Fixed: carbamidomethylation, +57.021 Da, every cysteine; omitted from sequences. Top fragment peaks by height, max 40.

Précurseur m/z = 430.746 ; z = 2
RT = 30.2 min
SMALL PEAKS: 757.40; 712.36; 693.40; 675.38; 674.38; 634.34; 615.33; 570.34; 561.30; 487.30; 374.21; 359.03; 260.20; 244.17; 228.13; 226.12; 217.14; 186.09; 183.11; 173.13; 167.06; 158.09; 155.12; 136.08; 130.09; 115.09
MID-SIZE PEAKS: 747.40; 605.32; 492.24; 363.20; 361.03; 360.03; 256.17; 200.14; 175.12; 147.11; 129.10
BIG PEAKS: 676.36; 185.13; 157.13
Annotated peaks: 175.12 -> y1, 363.20 -> y3, 492.24 -> y4, 605.32 -> y5, 676.36 -> y6, 747.40 -> y7, 185.13 -> b2, 256.17 -> b3, 158.09 -> y1-NH3, 157.13 -> a2
Best hit: LAALESTR (prob. 99%)
Modifications: none | Molecular formula: C36H65N11O13 | Theoretical neutral mass: 859.4763 Da | Share of listed intensity explained: 59% | Backbone bonds with an ion: 6 of 7 | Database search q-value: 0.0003 | Protein match: TATA element modulatory factor 1 TATA binding domain-containing protein (AXG93_3017s1040, A0A176WHG9) | Protein positions: 844-851 | Protein's organism: Marchantia polymorpha | Measured neutral mass: 859.477 Da | Stretches of unproven order: S6-T7

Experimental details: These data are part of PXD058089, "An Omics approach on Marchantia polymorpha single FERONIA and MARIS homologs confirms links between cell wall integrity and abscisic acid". Species sampled: Marchantia polymorpha. Experimental condition: run type: fraction series; material: thallus with rhizoids; pooled conditions: Tak-1, Tak-2, Mpfer-1, Mpmri-1; extract: strong cation exchange fractionation; fraction: SCX fraction 6. Protein cleavage by trypsin. Fragmentation by HCD; spectra measured on Q Exactive Plus.